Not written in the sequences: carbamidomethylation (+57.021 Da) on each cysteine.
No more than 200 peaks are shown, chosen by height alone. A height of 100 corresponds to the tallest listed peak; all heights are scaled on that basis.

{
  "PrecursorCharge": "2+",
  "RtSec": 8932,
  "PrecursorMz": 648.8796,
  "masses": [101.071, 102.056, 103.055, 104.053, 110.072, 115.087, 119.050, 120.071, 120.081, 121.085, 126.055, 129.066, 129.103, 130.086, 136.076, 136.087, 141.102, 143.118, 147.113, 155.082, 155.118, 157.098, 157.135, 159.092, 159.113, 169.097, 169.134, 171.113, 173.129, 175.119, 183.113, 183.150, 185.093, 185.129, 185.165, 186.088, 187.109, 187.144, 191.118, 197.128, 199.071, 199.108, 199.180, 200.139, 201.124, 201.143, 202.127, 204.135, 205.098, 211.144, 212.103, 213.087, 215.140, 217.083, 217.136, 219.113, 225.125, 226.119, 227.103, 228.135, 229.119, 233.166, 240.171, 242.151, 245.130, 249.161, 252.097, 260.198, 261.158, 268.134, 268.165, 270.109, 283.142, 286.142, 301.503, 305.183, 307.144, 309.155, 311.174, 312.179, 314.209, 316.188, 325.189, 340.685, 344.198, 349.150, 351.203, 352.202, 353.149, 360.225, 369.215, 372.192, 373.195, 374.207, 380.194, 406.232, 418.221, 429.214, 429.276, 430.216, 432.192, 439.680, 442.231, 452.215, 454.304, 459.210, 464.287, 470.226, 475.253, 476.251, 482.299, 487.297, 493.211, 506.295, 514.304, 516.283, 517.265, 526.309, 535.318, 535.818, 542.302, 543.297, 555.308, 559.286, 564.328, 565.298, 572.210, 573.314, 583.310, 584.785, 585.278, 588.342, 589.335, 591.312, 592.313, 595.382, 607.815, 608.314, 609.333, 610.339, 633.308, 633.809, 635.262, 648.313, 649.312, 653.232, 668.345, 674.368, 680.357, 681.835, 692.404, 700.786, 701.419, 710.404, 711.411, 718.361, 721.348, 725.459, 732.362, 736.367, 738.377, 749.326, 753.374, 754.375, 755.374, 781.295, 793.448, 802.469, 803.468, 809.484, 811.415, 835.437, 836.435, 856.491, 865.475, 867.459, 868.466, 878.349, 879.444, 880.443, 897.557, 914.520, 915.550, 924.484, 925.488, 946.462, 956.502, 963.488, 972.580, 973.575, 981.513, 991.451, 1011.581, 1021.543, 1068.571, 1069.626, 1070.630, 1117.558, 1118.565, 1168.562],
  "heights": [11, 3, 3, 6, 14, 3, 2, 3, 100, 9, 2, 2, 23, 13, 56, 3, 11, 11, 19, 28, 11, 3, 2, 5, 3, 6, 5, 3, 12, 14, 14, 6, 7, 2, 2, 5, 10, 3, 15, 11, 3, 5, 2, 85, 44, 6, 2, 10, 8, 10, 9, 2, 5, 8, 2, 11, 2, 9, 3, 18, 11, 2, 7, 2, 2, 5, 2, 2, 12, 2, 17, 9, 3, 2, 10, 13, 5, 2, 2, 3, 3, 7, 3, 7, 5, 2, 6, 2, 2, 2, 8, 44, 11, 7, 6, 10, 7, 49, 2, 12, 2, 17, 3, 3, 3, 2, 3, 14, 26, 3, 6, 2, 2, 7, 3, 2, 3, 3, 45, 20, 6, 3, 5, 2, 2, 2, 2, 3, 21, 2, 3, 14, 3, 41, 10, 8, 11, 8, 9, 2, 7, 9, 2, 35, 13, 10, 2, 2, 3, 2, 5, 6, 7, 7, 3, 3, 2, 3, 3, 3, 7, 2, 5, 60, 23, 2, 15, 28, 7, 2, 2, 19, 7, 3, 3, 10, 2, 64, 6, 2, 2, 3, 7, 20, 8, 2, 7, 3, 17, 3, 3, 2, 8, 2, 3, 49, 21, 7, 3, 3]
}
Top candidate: NIPGITLLDVNK
P(correct): 0.99
Modified residues: none
Formula: C58H101N15O18
Precursor mass error: -0.2 ppm
Matched intensity: 25%
Bond coverage: 10 of 11
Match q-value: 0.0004
Peak identities: 129.103 -> y1-H2O; 130.086 -> y1-NH3; 147.113 -> y1; 200.139 -> a2; 201.143 -> a2 iso1; 228.135 -> b2; 261.158 -> y2; 268.165 -> int(IPG); 325.189 -> b3; 360.225 -> y3; 369.215 -> int(PGIT); 442.231 -> int(LDVN); 475.253 -> y4; 482.299 -> int(PGITL); 526.309 -> y10-H2O++; 535.318 -> y10++; 535.818 -> y10++ iso1; 588.342 -> y5; 595.382 -> int(PGITLL); 692.404 -> b7-NH3; 701.419 -> y6; 802.469 -> y7; 803.468 -> y7 iso1; 915.550 -> y8; 972.580 -> y9; 973.575 -> y9 iso1; 1069.626 -> y10; 1070.630 -> y10 iso1

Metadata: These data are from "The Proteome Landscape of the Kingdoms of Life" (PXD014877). Experimental condition: organism: Gallus gallus; fraction: high-pH fraction 7. Digested with trypsin. The instrument was Q Exactive, and the fragmentation method was HCD.